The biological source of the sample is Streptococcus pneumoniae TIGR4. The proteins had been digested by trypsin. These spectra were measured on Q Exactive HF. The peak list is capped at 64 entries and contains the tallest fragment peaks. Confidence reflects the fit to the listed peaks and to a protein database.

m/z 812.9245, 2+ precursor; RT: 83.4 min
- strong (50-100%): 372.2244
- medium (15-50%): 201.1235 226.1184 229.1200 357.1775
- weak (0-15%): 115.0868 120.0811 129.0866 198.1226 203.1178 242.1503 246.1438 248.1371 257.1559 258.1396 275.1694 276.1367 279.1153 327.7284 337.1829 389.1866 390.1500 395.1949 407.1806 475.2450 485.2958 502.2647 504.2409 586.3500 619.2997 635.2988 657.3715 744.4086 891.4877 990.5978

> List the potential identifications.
{"DLQFMVFSATIPQK": "99%"}

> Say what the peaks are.
275.1694 = y2; 372.2244 = y3; 485.2958 = y4; 586.3500 = y5; 744.4086 = y7; 891.4877 = y8; 229.1200 = b2; 357.1775 = b3; 504.2409 = b4; 258.1396 = y2-NH3; 201.1235 = a2; 198.1226 = internal PQ-CO; 226.1184 = internal PQ; 242.1503 = internal LQ; 279.1153 = internal FM; 120.0811 = F immonium

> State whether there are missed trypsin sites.
There are none.